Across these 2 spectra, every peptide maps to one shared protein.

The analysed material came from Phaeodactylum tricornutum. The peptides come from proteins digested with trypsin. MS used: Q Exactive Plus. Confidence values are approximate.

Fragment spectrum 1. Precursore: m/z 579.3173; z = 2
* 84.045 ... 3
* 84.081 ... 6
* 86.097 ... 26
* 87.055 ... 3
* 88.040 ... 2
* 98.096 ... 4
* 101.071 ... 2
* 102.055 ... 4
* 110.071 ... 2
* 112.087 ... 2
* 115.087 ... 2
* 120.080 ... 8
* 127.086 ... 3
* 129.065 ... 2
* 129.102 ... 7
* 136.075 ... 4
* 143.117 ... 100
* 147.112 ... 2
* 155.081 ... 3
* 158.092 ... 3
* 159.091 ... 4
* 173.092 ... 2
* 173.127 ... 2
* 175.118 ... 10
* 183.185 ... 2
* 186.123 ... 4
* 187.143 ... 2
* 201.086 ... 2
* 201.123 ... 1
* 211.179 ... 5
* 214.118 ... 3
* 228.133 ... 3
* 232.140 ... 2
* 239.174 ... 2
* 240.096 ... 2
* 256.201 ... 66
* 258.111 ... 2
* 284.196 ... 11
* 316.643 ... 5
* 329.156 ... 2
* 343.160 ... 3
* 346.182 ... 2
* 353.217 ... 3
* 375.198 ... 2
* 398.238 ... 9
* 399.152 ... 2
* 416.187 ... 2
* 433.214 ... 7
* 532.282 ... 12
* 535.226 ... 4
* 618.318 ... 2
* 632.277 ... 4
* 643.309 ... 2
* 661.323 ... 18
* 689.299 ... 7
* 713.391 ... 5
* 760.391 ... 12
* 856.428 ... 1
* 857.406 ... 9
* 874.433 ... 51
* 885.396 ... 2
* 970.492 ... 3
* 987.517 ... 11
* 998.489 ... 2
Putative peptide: (+57.02)-LLNVEVSNGR [0.85]; or other [0.15]
Peaks accounted for:
immonium E-H2O: 84.05
immonium L/I: 86.10
immonium N: 87.06
immonium E: 102.06
immonium R-NH3: 112.09
a1: 143.12
y1-NH3: 158.09
y1: 175.12
internal NV-CO: 186.12
internal NV: 214.12
internal LN: 228.13
y2: 232.14
a2: 256.20
b2: 284.20
y3-NH3: 329.16
internal NVE: 343.16
y3: 346.18
b3: 398.24
y4-NH3: 416.19
y4: 433.21
y5: 532.28
y6-H2O: 643.31
y6: 661.32
y7: 760.39
y8-H2O: 856.43
y8-NH3: 857.41
y8: 874.43
y9-NH3: 970.49
y9: 987.52

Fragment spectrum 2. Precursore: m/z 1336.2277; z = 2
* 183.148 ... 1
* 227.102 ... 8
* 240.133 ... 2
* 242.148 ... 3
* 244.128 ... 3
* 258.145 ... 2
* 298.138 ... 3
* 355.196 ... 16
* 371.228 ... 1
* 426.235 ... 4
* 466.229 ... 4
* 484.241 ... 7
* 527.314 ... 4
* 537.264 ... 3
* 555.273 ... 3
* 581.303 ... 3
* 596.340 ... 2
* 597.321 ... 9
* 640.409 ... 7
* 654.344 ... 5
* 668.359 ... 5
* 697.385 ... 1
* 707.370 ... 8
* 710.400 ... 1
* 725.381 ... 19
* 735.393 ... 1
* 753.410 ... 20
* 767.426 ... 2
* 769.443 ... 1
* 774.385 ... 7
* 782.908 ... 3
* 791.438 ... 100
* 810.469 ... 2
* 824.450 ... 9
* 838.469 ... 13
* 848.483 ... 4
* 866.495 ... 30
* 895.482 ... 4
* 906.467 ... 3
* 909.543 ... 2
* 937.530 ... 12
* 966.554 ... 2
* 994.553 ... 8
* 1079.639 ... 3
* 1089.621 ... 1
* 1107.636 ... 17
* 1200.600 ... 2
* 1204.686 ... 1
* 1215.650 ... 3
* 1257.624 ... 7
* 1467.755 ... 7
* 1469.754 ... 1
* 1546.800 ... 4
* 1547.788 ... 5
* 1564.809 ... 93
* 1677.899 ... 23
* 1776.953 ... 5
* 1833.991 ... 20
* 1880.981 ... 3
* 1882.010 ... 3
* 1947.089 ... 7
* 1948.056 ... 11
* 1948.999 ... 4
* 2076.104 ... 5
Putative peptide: AVAPEKEIGVLPPIGFFDPLGFTTR [0.99]
Peaks accounted for:
internal PE: 227.10
internal EK-H2O: 240.13
b3: 242.15
internal EK: 258.15
internal APE: 298.14
internal PEK: 355.20
internal KEI: 371.23
internal APEK: 426.24
internal PEKE: 484.24
y5: 581.30
b6: 596.34
internal PEKEI: 597.32
internal PEKEIG: 654.34
a7: 697.39
b7-H2O: 707.37
b7: 725.38
y14-NH3++: 774.39
y14++: 782.91
y7: 791.44
a8: 810.47
b8: 838.47
b9: 895.48
y8: 906.47
a10: 966.55
b10: 994.55
a11: 1079.64
b11-H2O: 1089.62
b11: 1107.64
y10: 1200.60
b12: 1204.69
y22++: 1215.65
y11: 1257.62
y13: 1467.76
y14-H2O: 1546.80
y14-NH3: 1547.79
y14: 1564.81
y15: 1677.90
y16: 1776.95
y17: 1833.99
b18: 1880.98
y18: 1947.09
y19: 2076.10

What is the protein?
Protein fucoxanthin chlorophyll a/c protein (Lhcf17, B7GC99).

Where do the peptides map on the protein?
AVAPEKEIGVLPPIGFFDPLGFTTR (33-57), LLNVEVSNGR (170-179).

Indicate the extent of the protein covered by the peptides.
35 of the 206 residues, or 17%.